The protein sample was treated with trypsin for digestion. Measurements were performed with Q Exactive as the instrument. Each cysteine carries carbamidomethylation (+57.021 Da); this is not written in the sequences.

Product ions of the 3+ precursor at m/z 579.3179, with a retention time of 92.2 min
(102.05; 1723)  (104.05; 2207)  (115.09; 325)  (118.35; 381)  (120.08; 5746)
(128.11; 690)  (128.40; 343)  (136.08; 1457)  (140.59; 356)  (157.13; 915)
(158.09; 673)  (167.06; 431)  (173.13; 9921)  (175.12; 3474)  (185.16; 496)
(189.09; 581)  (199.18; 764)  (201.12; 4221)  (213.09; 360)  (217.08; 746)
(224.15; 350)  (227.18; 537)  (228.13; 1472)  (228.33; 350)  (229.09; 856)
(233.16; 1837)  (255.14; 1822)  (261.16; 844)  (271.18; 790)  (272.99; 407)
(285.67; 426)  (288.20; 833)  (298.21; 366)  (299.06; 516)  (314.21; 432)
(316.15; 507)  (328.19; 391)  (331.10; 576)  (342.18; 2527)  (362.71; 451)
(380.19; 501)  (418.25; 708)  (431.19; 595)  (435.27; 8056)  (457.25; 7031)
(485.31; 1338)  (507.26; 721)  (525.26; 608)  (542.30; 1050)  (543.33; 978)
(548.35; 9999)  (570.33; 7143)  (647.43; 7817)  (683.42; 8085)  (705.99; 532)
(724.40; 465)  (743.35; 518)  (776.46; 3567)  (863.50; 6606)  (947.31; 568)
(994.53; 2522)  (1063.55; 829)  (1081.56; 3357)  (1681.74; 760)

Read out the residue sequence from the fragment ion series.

Since the precursor at m/z 579.3179 has charge 3+, its neutral mass is 1734.932 Da.

Start at 19.018 (water plus a proton) and follow the y series from the C-terminus:
y1 175.12: +156.10 = R
y2 288.20: +113.08 = L/I
y3 435.27: +147.07 = F
y4 548.35: +113.08 = L/I
y5 647.43: +99.08 = V
y6 776.46: +129.03 = E
y7 863.50: +87.04 = S
y8 994.53: +131.03 = M
y9 1081.56: +87.03 = S
Last y ion to MH+: 654.38 = a gap of unknown composition

Starting from a proton (1.007), the b series reads from the N-terminus:
b2 201.12: +200.11 = a gap (could be L/I + S, or T + V, in either order)
b3 314.21: +113.09 = L/I
b5 542.30: +228.09 = a gap (could be M + P, or N + N, in either order)

Given the precursor mass, the b ion at 542.30 and the y ion at 1081.56 break bonds that are 113.09 apart: L/I

That gives [200.11]L[228.09]LSMSEVLFLR; these steps do not settle the rest. Each L may be isoleucine.

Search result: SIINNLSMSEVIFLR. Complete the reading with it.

Gap 200.11 -> SI (200.116)
Gap 228.09 -> NN (228.086)
The whole peptide comes to 1734.934 Da, against 1734.932 measured.

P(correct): 0.99
Fragment assignments:
mz,ion
175.12,y1+
288.20,y2+
435.27,y3+
548.35,y4+
647.43,y5+
776.46,y6+
863.50,y7+
994.53,y8+
1081.56,y9+
201.12,b2+
314.21,b3+
542.30,b5+
158.09,y1-NH3+
271.18,y2-NH3+
418.25,y3-NH3+
1063.55,y9-H2O+
525.26,b5-NH3+
724.40,b7-H2O+
173.13,a2+
189.09,internal SE-CO
199.18,internal II-CO
217.08,internal SE
227.18,internal II
228.13,internal IN
229.09,internal NN
233.16,internal IF-CO
261.16,internal IF
316.15,internal SEV
342.18,internal INN
102.05,imm. E
104.05,imm. M
120.08,imm. F